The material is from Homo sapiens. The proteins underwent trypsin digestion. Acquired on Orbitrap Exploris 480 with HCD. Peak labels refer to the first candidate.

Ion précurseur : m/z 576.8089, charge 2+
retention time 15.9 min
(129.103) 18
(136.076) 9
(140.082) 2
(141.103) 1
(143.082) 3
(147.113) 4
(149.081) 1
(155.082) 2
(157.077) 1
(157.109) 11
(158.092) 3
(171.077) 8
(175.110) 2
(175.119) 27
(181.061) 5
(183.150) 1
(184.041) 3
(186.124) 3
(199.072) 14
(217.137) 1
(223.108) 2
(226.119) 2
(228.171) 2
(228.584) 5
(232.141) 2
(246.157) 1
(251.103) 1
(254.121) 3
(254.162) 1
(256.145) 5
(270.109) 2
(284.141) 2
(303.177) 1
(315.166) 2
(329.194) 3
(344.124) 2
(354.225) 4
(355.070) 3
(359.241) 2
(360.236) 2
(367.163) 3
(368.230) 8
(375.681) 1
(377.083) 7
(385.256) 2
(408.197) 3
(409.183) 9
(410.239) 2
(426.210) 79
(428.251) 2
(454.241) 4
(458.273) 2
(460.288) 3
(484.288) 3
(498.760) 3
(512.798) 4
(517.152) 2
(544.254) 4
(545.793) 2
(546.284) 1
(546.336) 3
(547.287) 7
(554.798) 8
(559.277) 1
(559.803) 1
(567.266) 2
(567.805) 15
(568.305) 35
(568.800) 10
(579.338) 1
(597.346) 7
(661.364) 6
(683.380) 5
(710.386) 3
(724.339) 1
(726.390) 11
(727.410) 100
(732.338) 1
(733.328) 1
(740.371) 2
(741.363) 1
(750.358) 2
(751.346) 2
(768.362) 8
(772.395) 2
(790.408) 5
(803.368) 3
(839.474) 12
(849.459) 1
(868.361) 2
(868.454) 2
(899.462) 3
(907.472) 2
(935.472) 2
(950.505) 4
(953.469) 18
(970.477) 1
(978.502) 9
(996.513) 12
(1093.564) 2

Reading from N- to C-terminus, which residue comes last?
Arginine, symbol R.

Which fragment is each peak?
y1 +R = 175.119, y3 +PL = 385.256, y7 = 727.410, y9 +GD = 899.462, y10 +P = 996.513, y10++ = 498.760, b2 +RP = 254.162, b4 +GD = 426.210, b8 = 768.362, b10 +PL = 978.502, y1-H2O = 157.109, y1-NH3 = 158.092, y3-NH3 = 368.230, y7-NH3 = 710.386, b4-H2O = 408.197, b4-NH3 = 409.183, b8-H2O = 750.358, b8-H2O++ = 375.681, a8 = 740.371, a10 = 950.505, prec-H2O++ = 567.805, int(PG) = 155.082, int(PGD) = 270.109, int(PGDP) = 367.163

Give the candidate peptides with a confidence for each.
RPGDPGSTPLR, very high, 99%